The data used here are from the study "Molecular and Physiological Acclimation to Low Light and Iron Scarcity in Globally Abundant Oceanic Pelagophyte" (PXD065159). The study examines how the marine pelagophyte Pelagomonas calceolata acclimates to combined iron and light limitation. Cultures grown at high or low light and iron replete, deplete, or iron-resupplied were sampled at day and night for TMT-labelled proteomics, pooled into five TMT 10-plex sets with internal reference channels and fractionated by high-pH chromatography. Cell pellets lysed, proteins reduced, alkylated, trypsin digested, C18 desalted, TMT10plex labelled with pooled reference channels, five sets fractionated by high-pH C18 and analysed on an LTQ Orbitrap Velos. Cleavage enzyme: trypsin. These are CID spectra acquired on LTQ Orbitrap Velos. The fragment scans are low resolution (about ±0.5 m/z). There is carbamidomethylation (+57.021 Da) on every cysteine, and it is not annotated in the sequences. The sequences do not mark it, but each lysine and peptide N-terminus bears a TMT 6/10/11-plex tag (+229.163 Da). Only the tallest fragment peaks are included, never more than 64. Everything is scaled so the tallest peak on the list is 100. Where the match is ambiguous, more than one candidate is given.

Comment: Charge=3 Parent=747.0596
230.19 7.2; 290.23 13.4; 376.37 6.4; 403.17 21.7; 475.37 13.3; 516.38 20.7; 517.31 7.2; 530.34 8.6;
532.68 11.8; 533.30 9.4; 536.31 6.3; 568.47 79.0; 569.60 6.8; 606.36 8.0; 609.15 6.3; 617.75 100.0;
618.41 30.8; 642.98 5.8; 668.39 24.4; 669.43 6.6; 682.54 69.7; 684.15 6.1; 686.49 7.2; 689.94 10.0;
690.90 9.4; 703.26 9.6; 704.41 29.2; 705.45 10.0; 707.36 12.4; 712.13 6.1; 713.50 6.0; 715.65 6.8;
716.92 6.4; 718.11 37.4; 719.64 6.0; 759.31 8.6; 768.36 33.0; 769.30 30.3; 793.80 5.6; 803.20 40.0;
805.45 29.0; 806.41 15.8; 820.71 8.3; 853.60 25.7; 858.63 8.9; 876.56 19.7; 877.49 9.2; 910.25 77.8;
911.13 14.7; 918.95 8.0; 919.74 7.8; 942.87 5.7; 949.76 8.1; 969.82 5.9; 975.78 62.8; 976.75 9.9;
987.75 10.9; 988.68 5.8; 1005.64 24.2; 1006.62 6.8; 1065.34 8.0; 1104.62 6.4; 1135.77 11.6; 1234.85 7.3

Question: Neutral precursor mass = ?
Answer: It is 2238.157 Da, since (m/z − 1.00728) × 3 gives that value.

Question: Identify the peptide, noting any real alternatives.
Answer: AASFTLEDAVEATSTILDR (confidence 0.99)

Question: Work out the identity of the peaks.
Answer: 290.23: y2, 403.17: y3, 475.37: b7^2, 516.38: y4, 517.31: y4 M+1, 568.47: b9^2, 606.36: b4, 617.75: b10^2, 682.54: b11^2, 686.49: y6-18, 704.41: y6, 705.45: y6 M+1, 707.36: b5, 718.11: b12^2, 768.36: b13^2, 803.20: b14-18^2, 805.45: y7, 806.41: y7 M+1, 820.71: b6, 853.60: b15-18^2, 858.63: y8-18, 876.56: y8, 877.49: y8 M+1, 910.25: b16-18^2, 918.95: b16^2, 949.76: b7, 975.78: b17^2, 1005.64: y9, 1006.62: y9 M+1, 1104.62: y10, 1135.77: b9, 1234.85: b10

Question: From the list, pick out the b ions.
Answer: b4, b5, b6, b7, b9, b10, b11, b12, b13, b16 and b17.

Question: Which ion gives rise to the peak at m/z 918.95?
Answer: Assignment for m/z 918.95: b16^2, i.e. the first 16 residues (AASFTLEDAVEATSTI), charge 2+.

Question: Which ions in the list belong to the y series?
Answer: y2, y3, y4, y6, y7, y8, y9 and y10.